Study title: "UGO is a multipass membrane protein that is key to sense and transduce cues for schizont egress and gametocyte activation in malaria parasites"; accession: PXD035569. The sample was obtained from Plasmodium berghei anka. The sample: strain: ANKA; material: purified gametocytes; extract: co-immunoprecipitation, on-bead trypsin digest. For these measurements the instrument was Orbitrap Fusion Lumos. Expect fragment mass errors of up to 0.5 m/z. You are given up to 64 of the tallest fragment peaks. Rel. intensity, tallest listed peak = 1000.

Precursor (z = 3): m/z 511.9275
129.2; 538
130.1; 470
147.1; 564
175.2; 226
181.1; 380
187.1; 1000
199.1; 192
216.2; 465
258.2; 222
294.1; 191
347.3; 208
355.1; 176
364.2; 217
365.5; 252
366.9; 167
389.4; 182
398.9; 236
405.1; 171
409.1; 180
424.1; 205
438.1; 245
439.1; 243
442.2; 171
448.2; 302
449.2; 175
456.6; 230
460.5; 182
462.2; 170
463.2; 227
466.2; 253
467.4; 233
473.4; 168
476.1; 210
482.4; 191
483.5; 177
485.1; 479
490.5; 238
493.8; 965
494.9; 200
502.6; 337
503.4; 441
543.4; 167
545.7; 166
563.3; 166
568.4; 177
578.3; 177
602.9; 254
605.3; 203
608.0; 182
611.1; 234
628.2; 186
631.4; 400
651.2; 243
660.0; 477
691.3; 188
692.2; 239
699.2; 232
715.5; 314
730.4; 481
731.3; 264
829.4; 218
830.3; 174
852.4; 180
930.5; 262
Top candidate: SQNNC(+57.02)TVVKENIK
Match probability: 99%
Modified residues: carbamidomethylation on C5; Theoretical neutral mass: 1532.7617 Da; Mass error: -0.7 ppm; Matched intensity: 27%; Neutral mass: 1532.761 Da; Stretches of unproven order: S1-Q2, E10-I12
Interpreted peaks:
y1+ +K: 147.1
y4+ +ENI: 503.4
y5+ +K: 631.4
y6+ +V: 730.4
y7+ +V: 829.4
y8+ +T: 930.5
y9++ +C(+57.02): 545.7
y10++ +N: 602.9
y11++ +N: 660.0
b2+ +SQ: 216.2
y1-H2O+: 129.2
b2-NH3+: 199.1
y6+ isotope: 731.3